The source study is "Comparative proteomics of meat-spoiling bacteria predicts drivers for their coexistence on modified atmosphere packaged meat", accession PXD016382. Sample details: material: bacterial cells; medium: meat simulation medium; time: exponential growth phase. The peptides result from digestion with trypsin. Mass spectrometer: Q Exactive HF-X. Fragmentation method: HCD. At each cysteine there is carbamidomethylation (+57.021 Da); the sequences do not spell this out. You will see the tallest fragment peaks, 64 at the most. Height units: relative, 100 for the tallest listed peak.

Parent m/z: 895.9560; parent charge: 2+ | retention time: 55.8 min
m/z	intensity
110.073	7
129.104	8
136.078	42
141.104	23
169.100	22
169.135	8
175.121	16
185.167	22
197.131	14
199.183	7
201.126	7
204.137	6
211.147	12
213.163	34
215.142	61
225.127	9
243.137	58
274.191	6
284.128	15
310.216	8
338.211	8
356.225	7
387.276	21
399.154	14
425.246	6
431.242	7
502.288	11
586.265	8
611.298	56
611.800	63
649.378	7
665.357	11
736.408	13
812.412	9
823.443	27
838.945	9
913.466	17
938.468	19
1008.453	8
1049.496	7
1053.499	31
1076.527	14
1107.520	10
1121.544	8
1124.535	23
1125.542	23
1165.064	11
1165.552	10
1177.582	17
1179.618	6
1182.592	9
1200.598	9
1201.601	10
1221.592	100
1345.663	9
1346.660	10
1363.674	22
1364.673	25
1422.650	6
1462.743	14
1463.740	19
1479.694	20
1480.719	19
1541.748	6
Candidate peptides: {"VLVGGGMTYTFYAAQGR": 0.90}
Formula: C81H123N21O23S
Monoisotopic mass: 1789.8821 Da
Precursor error: +8.5 ppm
Intensity explained: 18%
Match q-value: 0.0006
Measured neutral mass: 1789.897 Da
Residues the ladder does not order: V1-L2, G5-M7, F11-A13, A14-G16
Assignments:
110.073	7	n/a
129.104	8	n/a
136.078	42	imm(Y)
141.104	23	n/a
169.100	22	n/a
169.135	8	n/a
175.121	16	y1
185.167	22	a2
197.131	14	n/a
199.183	7	n/a
201.126	7	n/a
204.137	6	n/a
211.147	12	n/a
213.163	34	b2
215.142	61	n/a
225.127	9	n/a
243.137	58	n/a
274.191	6	n/a
284.128	15	n/a
310.216	8	n/a
338.211	8	n/a
356.225	7	n/a
387.276	21	n/a
399.154	14	n/a
425.246	6	n/a
431.242	7	y4
502.288	11	n/a
586.265	8	n/a
611.298	56	n/a
611.800	63	n/a
649.378	7	n/a
665.357	11	n/a
736.408	13	n/a
812.412	9	y7
823.443	27	n/a
838.945	9	n/a
913.466	17	y8
938.468	19	n/a
1008.453	8	n/a
1049.496	7	n/a
1053.499	31	n/a
1076.527	14	y9
1107.520	10	n/a
1121.544	8	n/a
1124.535	23	n/a
1125.542	23	n/a
1165.064	11	n/a
1165.552	10	n/a
1177.582	17	y10
1179.618	6	n/a
1182.592	9	n/a
1200.598	9	n/a
1201.601	10	n/a
1221.592	100	n/a
1345.663	9	n/a
1346.660	10	n/a
1363.674	22	n/a
1364.673	25	n/a
1422.650	6	y13
1462.743	14	n/a
1463.740	19	n/a
1479.694	20	y14
1480.719	19	n/a
1541.748	6	b15-18
Another precursor seems to contribute: ELISSLYAHEGYVPADDSSFDIVR (3+), giving 243.14 -> b2 | 274.19 -> y2 | 356.23 -> b3 | 387.28 -> y3 | 649.38 -> y5 | 736.41 -> y6 | 823.44 -> y7 | 938.47 -> y8 | 1053.50 -> y9 | 1124.54 -> y10 | 1200.60 -> b11 | 1221.59 -> y11 | 1363.67 -> b12 | 1462.74 -> b13